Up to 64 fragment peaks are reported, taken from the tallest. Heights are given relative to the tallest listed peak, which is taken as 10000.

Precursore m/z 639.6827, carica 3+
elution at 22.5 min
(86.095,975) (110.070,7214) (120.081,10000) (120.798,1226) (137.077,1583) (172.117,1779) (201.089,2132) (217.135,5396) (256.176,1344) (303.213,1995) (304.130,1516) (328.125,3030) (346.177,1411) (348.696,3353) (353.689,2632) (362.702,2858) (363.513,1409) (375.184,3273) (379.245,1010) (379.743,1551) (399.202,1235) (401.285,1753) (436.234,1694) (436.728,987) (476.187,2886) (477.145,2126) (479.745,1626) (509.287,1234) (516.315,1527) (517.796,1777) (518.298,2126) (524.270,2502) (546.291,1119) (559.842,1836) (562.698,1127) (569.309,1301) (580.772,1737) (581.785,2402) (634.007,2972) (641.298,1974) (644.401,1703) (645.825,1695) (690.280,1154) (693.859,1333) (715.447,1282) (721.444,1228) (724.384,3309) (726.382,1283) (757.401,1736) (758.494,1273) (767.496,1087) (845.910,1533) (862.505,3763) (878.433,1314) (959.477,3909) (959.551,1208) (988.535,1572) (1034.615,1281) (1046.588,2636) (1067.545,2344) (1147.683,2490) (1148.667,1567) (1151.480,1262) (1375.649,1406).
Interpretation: VRFPSHFSSDLKDLLR
Certainty: 99%
Mods: none
Chemical formula: C87H137N25O24
Intensity explained: 35%
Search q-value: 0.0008
Neutral mass: 1916.026 Da
Peak identities:
(86.095,975)[immonium L/I] (110.070,7214)[immonium H] (120.081,10000)[immonium F] (120.798,1226)[?] (137.077,1583)[?] (172.117,1779)[?] (201.089,2132)[?] (217.135,5396)[?] (256.176,1344)[b2] (303.213,1995)[?] (304.130,1516)[?] (328.125,3030)[?] (346.177,1411)[?] (348.696,3353)[?] (353.689,2632)[b6-H2O^2+] (362.702,2858)[b6^2+] (363.513,1409)[?] (375.184,3273)[?] (379.245,1010)[y6^2+] (379.743,1551)[?] (399.202,1235)[?] (401.285,1753)[y3] (436.234,1694)[b7^2+] (436.728,987)[?] (476.187,2886)[?] (477.145,2126)[?] (479.745,1626)[b8^2+] (509.287,1234)[?] (516.315,1527)[y4] (517.796,1777)[?] (518.298,2126)[?] (524.270,2502)[?] (546.291,1119)[?] (559.842,1836)[?] (562.698,1127)[?] (569.309,1301)[b5-H2O] (580.772,1737)[b10^2+] (581.785,2402)[?] (634.007,2972)[prec-NH3^3+] (641.298,1974)[?] (644.401,1703)[y5] (645.825,1695)[?] (690.280,1154)[?] (693.859,1333)[?] (715.447,1282)[?] (721.444,1228)[?] (724.384,3309)[b6] (726.382,1283)[?] (757.401,1736)[?] (758.494,1273)[?] (767.496,1087)[?] (845.910,1533)[?] (862.505,3763)[?] (878.433,1314)[?] (959.477,3909)[?] (959.551,1208)[y8] (988.535,1572)[?] (1034.615,1281)[?] (1046.588,2636)[y9] (1067.545,2344)[?] (1147.683,2490)[?] (1148.667,1567)[?] (1151.480,1262)[?] (1375.649,1406)[?].

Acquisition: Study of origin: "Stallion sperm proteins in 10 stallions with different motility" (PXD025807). organism=Equus caballus. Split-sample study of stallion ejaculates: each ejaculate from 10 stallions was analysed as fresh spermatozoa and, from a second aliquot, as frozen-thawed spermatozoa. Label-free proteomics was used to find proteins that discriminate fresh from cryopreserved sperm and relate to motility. Recorded for this sample: material: spermatozoa; method: reversed-phase UHPLC, positive ESI, Q-TOF, auto MS/MS, label-free. Digested with trypsin. Precursors were fragmented using CID.